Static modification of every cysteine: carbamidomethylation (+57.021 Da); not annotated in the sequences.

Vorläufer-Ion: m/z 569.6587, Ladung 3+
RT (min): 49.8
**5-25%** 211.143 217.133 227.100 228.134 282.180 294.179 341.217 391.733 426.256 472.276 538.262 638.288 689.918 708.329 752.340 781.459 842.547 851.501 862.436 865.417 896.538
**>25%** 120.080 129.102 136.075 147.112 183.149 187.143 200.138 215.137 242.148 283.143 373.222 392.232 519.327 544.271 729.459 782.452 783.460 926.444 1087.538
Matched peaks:
ion	m/z
imm. F	120.080
y_1-H2O	129.102
imm. Y	136.075
y_1	147.112
a_2	283.143
int(NIL)	341.217
int(PFK)	373.222
y_4	519.327
b_5	638.288
y_6	729.459
b_6	752.340
y_7	842.547
b_7	865.417
Proposed sequence: FYQQANILPLPFKK, highly likely
Modified residues: none
Monoisotopic mass: 1705.9556 Da
Precursor mass error: -0.8 ppm
Protein match: Cullin-5 (cul-5, Q23639)
Position in protein: 88-101
Measured neutral mass: 1705.954 Da

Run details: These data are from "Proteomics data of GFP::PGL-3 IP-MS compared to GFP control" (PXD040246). The material is from Caenorhabditis elegans. The protein sample was treated with trypsin for digestion. The fragmentation method was HCD, and the measurements were made on Orbitrap Exploris 480.